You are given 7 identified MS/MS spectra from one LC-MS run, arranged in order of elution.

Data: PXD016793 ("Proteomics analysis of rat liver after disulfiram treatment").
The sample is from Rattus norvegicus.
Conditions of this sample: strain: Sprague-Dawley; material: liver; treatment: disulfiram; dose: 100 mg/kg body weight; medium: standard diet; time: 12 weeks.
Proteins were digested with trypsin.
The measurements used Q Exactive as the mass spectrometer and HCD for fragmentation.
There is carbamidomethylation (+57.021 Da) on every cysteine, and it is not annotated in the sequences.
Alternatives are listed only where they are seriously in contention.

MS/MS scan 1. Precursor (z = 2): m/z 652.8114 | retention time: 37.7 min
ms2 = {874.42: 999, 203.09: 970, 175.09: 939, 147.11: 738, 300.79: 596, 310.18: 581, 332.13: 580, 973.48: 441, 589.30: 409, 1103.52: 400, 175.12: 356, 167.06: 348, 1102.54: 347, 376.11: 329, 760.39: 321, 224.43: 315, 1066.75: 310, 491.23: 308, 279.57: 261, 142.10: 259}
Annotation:
- y(1) +K, 147.11
- y(7), 874.42
- y(9) +EV, 1102.54
- b(2) +AM, 203.09
- b(3) +E, 332.13
- a(2), 175.09
Call: AMEVDTEERPK 0.90
Mods: none
Calculated mass: 1303.6078 Da
Precursor mass error: +0.3 ppm
Matched intensity: 47%
Species: Rattus norvegicus

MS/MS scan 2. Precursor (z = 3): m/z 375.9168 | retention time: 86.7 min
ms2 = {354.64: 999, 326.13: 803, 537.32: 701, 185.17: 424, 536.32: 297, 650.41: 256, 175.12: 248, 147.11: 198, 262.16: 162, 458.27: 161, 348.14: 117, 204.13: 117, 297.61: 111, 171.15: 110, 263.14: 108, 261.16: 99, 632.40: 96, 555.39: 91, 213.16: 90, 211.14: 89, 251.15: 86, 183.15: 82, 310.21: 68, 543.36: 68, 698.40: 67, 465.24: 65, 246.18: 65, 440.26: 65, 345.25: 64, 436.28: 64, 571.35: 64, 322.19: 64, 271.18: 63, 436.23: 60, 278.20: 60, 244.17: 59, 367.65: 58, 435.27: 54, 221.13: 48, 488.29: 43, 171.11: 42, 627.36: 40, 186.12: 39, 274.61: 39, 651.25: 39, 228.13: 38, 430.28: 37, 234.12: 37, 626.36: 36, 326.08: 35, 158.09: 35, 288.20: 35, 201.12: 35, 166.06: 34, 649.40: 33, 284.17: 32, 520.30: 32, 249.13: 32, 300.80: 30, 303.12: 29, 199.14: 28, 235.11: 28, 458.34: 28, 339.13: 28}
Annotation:
- y(1) +K, 147.11
- y(2) +V, 246.18
- y(3) +V, 345.25
- y(4) +I, 458.34
- y(5) +P, 555.39
- y(5)++, 278.20
- b(3)++ +RLT, 186.12
- b(4) +S, 458.27
- b(5) +L, 571.35
- b(4)-H2O, 440.26
- b(4)-NH3++, 221.13
- b(6)-H2O, 650.41
- a(4), 430.28
- a(5), 543.36
Call: RLTSLPIVVK 0.99
Mods: none
Calculated mass: 1124.7281 Da
Precursor mass error: +0.4 ppm
Matched intensity: 17%
Species: Rattus norvegicus

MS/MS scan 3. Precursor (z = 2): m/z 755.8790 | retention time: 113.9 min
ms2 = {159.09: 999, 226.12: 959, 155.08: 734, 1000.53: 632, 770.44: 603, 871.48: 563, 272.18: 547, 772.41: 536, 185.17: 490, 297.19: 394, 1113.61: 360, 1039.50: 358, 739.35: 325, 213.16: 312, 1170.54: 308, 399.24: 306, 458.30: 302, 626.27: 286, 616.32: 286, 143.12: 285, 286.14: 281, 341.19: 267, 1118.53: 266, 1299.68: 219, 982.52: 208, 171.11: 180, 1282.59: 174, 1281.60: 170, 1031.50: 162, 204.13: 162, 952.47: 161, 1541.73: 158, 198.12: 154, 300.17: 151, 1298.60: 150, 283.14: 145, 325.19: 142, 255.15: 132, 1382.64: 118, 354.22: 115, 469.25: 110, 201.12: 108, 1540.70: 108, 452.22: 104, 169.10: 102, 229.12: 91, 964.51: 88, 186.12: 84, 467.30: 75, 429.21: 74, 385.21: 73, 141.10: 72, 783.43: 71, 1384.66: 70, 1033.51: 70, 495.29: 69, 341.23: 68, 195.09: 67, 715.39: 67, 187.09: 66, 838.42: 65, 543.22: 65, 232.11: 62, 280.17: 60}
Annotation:
- y(5), 626.27
- y(6) +L, 739.35
- y(7) +V, 838.42
- y(8) +N, 952.47
- y(9) +S, 1039.50
- y(10) +M, 1170.54
- y(11) +Q, 1298.60
- b(2) +VI, 213.16
- b(7), 772.41
- a(2), 185.17
Call: VIQMSNVLSFCGR 0.99
Mods: only the fixed ones
Calculated mass: 1509.7432 Da
Precursor mass error: +0.2 ppm
Matched intensity: 20%
Species: Rattus norvegicus
Probable second peptide in the scan: GPAVGIDLGTTYSCVGVFQHGK, 3+, precursor 755.04. Ions: b(2) 155.08, y(2) 204.13, b(3) 226.12, b(4) 325.19, y(3) 341.19, y(4) 469.25, b(6) 495.29, y(5) 616.32, y(6) 715.39, y(8) 871.48, b(11) 982.52, y(9) 1031.50, y(11) 1281.60

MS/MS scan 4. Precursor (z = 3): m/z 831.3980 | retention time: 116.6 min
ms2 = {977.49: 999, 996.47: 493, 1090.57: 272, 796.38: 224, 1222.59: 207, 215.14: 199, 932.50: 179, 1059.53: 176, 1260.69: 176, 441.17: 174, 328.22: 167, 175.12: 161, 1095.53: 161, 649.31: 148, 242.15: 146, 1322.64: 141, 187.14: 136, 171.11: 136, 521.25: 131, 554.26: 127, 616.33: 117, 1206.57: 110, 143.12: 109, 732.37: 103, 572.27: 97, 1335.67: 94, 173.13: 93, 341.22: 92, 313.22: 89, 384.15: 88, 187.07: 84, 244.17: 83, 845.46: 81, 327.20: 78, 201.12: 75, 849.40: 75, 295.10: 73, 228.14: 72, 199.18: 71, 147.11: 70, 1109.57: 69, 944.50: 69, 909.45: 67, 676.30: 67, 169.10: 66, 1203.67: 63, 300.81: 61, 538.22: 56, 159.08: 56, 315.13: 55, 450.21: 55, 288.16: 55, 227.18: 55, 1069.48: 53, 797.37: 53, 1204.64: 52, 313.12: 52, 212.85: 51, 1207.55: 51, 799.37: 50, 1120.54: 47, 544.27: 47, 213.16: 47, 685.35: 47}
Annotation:
- y(1) +R, 175.12
- y(3) +M(+15.99)Q, 450.21
- y(4) +A, 521.25
- y(5) +Q, 649.31
- y(6) +F, 796.38
- y(7) +L, 909.45
- y(8) +S, 996.47
- y(9) +I, 1109.57
- b(2) +AV, 171.11
- b(10), 1069.48
- y(6)-CH4SO, 732.37
- y(7)-CH4SO, 845.46
- y(8)-CH4SO, 932.50
- a(2), 143.12
- a(3), 244.17
- GEQ internal, 315.13
- PYTGEQ internal, 676.30
Call: AVTGYTDPYTGEQISLFQAM(+15.99)QR 0.90
Mods: oxidation on M20
Calculated mass: 2491.1689 Da
Precursor mass error: +1.3 ppm
Matched intensity: 29%
Species: Rattus norvegicus
Probable second peptide in the scan: EGGSAGLIPSQFLEEK, 2+, precursor 831.43. Ions: y(1) 147.11, b(2) 187.07, b(7) 572.27, b(8) 685.35, y(8) 977.49, y(9) 1090.57

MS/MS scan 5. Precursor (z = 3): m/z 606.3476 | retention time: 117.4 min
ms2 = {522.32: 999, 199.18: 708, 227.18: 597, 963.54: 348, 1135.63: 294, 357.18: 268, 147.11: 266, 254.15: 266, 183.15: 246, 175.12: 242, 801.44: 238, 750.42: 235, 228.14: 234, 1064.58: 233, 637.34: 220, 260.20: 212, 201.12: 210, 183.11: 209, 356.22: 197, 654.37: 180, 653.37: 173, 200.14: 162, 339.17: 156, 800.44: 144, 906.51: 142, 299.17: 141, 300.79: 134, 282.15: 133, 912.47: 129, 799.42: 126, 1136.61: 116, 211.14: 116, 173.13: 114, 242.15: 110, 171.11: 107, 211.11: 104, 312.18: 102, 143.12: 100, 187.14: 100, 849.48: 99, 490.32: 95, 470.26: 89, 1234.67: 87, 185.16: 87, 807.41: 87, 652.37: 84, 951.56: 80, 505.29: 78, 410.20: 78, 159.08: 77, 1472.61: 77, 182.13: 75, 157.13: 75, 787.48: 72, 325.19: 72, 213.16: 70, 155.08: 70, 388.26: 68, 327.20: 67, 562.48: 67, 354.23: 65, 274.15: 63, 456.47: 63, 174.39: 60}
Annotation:
- y(1) +R, 175.12
- y(2) +H, 312.18
- y(4) +PL, 522.32
- y(5) +D, 637.34
- y(6) +I, 750.42
- y(8) +GV, 906.51
- y(9) +G, 963.54
- y(10) +T, 1064.58
- y(11) +A, 1135.63
- y(12) +V, 1234.67
- b(2) +LL, 227.18
- b(3) +E, 356.22
- y(4)-NH3, 505.29
- a(2), 199.18
- VA-CO internal, 143.12
- TG internal, 159.08
- VA internal, 171.11
- PL-CO internal, 183.15
- VI-CO internal, 185.16
- VQ-CO internal, 200.14
- PL internal, 211.14
- VI internal, 213.16
- VQ internal, 228.14
- QVA internal, 299.17
- VQV internal, 327.20
- EVQ-H2O internal, 339.17
- EVQ internal, 357.18
- LEVQ internal, 470.26
Call: LLEVQVATGGVIDPLHR 0.99
Mods: none
Calculated mass: 1816.0207 Da
Precursor mass error: +0.2 ppm
Matched intensity: 60%
Species: Rattus norvegicus

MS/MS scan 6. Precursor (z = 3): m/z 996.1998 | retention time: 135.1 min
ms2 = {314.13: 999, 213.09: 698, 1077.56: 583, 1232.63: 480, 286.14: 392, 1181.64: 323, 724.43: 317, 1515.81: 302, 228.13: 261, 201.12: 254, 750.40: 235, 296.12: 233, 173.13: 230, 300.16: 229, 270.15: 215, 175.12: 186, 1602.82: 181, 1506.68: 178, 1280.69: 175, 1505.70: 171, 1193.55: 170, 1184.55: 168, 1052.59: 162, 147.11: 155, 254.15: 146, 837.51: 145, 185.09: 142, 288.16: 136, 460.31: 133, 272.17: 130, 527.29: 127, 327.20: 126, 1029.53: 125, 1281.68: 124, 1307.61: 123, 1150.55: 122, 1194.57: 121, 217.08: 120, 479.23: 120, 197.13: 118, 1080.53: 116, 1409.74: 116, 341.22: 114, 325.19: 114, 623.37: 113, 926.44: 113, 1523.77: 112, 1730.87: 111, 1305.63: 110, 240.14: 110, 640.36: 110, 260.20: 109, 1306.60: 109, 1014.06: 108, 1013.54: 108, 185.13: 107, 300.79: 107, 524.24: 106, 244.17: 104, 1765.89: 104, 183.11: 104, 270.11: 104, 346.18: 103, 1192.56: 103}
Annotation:
- y(1) +R, 175.12
- y(7), 750.40
- y(10) +PMV, 1077.56
- y(14), 1515.81
- y(15) +S, 1602.82
- y(16) +Y, 1765.89
- b(3) +ADI, 300.16
- b(5) +IN, 527.29
- b(6) +I, 640.36
Call: ADIINIVNGPITYSPDILPMVGPHQGVR 0.90
Mods: none
Calculated mass: 2985.5746 Da
Precursor mass error: +1.0 ppm
Matched intensity: 17%
Species: Rattus norvegicus

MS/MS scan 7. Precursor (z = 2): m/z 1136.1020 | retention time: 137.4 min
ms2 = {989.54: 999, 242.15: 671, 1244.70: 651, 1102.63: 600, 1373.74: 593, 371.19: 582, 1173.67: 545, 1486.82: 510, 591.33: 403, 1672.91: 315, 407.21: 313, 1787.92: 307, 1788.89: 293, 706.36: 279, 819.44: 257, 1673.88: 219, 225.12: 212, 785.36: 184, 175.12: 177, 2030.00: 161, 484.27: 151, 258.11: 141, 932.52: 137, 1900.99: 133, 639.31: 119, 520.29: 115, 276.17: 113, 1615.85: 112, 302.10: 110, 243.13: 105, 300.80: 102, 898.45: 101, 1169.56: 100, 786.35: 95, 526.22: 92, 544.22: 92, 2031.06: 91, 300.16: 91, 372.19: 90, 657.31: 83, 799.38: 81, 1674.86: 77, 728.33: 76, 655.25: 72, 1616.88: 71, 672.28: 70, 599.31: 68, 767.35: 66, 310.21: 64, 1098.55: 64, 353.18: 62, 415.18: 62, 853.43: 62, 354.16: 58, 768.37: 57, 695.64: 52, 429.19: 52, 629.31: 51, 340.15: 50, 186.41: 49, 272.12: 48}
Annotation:
- y(1) +R, 175.12
- y(2) +T, 276.17
- y(3) +M, 407.21
- y(4) +I, 520.29
- y(5) +A, 591.33
- y(6) +D, 706.36
- y(7) +L, 819.44
- y(8) +L, 932.52
- y(9) +G, 989.54
- y(10) +L, 1102.63
- y(11) +A, 1173.67
- y(12) +A, 1244.70
- y(13) +E, 1373.74
- y(14) +L, 1486.82
- y(15) +E, 1615.85
- y(16) +G, 1672.91
- y(17) +D, 1787.92
- y(18) +L, 1900.99
- b(2) +LQ, 242.15
- b(3) +E, 371.19
- b(4) +L, 484.27
- b(5) +D, 599.31
- b(7) +GE, 785.36
- b(8) +L, 898.45
- b(10) +EA, 1098.55
- b(11) +A, 1169.56
- b(2)-NH3, 225.12
- b(3)-H2O, 353.18
- b(3)-NH3, 354.16
- b(6)-NH3, 639.31
- b(7)-H2O, 767.35
- EL internal, 243.13
- QE internal, 258.11
- EAA internal, 272.12
- GEL internal, 300.16
- DGE internal, 302.10
- ELDG internal, 415.18
- GELE internal, 429.19
Call: LQELDGELEAALGLLDAIMTR 0.99
Mods: none
Calculated mass: 2270.1828 Da
Precursor mass error: +2.9 ppm
Matched intensity: 82%